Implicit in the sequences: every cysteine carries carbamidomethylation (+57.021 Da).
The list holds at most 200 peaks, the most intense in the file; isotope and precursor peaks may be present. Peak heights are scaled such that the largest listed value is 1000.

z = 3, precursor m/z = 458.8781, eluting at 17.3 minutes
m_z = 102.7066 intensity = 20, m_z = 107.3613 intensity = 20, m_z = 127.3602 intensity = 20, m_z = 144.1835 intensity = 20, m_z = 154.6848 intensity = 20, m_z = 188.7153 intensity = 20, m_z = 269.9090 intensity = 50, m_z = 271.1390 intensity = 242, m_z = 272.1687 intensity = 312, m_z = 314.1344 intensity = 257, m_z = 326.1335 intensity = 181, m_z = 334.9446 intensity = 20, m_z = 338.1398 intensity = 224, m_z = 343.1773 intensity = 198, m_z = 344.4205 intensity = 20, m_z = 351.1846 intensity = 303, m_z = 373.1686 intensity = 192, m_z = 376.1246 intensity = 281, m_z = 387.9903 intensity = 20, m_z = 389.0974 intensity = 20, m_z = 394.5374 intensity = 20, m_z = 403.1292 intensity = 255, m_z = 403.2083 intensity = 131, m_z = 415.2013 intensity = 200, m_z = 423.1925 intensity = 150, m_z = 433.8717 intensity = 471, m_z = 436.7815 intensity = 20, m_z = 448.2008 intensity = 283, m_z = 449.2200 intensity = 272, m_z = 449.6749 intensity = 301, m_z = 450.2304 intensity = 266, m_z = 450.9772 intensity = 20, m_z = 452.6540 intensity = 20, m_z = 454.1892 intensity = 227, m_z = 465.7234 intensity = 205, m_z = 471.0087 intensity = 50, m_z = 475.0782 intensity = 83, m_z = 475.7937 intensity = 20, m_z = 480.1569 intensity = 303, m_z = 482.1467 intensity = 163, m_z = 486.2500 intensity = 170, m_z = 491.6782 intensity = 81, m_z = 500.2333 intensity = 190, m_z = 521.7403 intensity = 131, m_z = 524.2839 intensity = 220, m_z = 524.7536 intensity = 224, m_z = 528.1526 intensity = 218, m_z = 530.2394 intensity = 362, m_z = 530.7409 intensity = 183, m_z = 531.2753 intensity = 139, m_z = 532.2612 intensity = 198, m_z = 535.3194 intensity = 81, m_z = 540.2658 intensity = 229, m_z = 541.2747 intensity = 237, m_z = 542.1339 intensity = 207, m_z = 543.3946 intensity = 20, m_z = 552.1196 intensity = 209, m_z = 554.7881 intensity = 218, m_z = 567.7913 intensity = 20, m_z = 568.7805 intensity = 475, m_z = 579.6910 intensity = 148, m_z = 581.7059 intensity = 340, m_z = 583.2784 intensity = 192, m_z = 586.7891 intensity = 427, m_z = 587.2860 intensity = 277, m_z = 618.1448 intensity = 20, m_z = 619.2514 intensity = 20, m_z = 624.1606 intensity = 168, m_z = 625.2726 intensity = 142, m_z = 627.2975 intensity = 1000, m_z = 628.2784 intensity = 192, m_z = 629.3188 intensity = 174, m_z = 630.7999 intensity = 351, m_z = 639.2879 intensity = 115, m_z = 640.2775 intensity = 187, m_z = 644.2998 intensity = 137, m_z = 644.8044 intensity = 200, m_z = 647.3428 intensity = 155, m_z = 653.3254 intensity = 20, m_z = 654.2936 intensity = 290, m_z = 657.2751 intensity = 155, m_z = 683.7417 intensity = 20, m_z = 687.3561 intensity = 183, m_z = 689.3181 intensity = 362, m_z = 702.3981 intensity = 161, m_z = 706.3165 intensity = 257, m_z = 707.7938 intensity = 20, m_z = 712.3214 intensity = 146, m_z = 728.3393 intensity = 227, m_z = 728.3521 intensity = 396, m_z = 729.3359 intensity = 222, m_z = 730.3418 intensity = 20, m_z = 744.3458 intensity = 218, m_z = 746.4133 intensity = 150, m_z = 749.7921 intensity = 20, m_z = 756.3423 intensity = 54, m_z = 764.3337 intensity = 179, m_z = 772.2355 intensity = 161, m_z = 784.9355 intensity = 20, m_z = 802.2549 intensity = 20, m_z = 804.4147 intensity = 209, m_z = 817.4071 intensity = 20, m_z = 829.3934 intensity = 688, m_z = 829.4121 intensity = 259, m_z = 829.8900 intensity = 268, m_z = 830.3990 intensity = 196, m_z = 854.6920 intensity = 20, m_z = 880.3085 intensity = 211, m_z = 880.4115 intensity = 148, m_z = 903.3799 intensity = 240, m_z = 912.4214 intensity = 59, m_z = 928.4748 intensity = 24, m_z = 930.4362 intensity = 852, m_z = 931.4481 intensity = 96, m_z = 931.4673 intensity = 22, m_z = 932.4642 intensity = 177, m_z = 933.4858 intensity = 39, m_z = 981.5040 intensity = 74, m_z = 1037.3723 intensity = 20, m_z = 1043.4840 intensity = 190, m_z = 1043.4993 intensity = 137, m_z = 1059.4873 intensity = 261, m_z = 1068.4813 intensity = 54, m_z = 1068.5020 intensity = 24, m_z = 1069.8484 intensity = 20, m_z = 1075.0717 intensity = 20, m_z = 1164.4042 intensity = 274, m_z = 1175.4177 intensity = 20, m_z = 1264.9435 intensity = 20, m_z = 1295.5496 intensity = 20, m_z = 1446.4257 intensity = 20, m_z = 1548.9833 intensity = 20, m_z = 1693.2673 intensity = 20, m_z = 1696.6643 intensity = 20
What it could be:
- SDLETTTSHMPR [99%]
PTMs: none | Precursor mass error: -8.8 ppm | Bond coverage: 10 of 11 | Species: Homo sapiens | Neutral mass: 1373.612 Da | Peptide ends: one end was not made by the enzyme
Fragment matches: y2 = 272.1687, y3 = 403.2083, y7^2+ = 415.2013, y8^2+ = 465.7234, y9-NH3^2+ = 521.7403, y9^2+ = 530.2394, y9^2+ isotope = 530.7409, y4 = 540.2658, y10^2+ = 586.7891, y10^2+ isotope = 587.2860, y5 = 627.2975, y11^2+ = 644.2998, y11^2+ isotope = 644.8044, y6 = 728.3521, y7 = 829.3934, y7 isotope = 830.3990, y8-H2O = 912.4214, y8 = 930.4362, y9 = 1059.4873

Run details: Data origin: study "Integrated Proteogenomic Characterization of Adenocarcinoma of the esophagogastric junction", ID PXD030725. This sample is of Homo sapiens origin. The sample: material: esophagogastric junction tissue. Digestion of the proteins employed trypsin. The experiment used autoflex as its mass spectrometer.